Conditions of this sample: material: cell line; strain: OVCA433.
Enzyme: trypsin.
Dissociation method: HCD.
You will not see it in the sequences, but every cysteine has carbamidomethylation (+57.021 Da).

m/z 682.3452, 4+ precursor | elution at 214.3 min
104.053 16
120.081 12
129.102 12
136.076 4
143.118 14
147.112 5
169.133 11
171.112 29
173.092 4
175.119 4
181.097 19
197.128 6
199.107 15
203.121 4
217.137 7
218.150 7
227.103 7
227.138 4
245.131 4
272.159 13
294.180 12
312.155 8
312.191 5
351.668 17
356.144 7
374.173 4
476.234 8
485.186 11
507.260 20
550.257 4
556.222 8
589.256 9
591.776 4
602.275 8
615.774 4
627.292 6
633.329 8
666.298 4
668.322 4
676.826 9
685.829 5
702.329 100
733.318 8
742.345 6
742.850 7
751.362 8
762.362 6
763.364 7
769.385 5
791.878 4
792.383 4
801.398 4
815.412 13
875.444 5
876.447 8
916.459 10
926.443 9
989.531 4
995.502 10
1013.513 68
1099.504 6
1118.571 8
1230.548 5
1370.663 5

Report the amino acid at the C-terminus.
K, lysine.

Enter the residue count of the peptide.
A total of 25 residues.

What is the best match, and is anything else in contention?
{"VATPVDWKDGDSVMVLPTIPEEEAK": "secure, 99%"}

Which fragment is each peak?
147.11  y1
218.15  y2
476.23  y4
702.33  y6
351.67  y6 2+
815.41  y7
916.46  y8
1013.51  y9
507.26  y9 2+
171.11  b2
272.16  b3
769.39  b7
1370.66  b13
685.83  b13 2+
129.10  y1-H2O
627.29  b12-H2O 2+
676.83  b13-H2O 2+
742.35  b14-H2O 2+
791.88  b15-H2O 2+
143.12  a2
169.13  internal-PV-CO
173.09  internal-AT
181.10  internal-TP-H2O
197.13  internal-PV
199.11  internal-TP
227.10  internal-PE
294.18  internal-LPT-H2O
312.16  internal-PVD
312.19  internal-LPT
356.14  internal-PEE
485.19  internal-PEEE
556.22  internal-PEEEA
104.05  M immonium
742.85  b14-H2O 2+ M+1
792.38  b15-H2O 2+ M+1

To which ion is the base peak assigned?
For m/z 702.329, the assignment is y6: the last 6 residues (PEEEAK), charge 1+.

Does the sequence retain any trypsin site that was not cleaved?
After K8; 1 in total.

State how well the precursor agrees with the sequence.
Theory gives m/z 682.3453; the error is then -0.1 ppm.